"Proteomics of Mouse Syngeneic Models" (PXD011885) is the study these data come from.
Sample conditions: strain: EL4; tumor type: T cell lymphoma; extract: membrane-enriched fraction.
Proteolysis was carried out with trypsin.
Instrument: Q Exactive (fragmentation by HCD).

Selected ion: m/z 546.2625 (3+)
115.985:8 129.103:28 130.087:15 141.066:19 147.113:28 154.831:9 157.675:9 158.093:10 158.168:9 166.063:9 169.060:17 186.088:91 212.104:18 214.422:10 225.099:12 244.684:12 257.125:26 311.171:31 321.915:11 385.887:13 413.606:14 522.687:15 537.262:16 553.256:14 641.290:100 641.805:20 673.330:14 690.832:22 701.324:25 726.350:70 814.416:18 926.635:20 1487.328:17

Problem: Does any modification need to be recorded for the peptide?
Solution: No, there is none to report.

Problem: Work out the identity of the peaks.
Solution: 147.113 is y(1) +K; 701.324 is y(6); 814.416 is y(7) +L; 690.832 is y(12)^2; 726.350 is y(13)^2 +A; 186.088 is b(2) +AN; 257.125 is b(3) +A; 537.262 is b(10)^2; 129.103 is y(1)-18; 130.087 is y(1)-17; 169.060 is b(2)-17; 158.093 is a(2); 225.099 is SH internal

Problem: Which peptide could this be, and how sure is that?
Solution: ANAVDQSHLHDSSQK - 99%

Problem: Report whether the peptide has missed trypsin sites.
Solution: Missed sites: 0.

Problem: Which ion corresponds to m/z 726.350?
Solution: The annotation at m/z 726.350 is y(13)^2, which stands for the last 13 residues (AVDQSHLHDSSQK), charge 2+.

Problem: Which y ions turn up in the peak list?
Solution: y1, y6, y7, y12 and y13.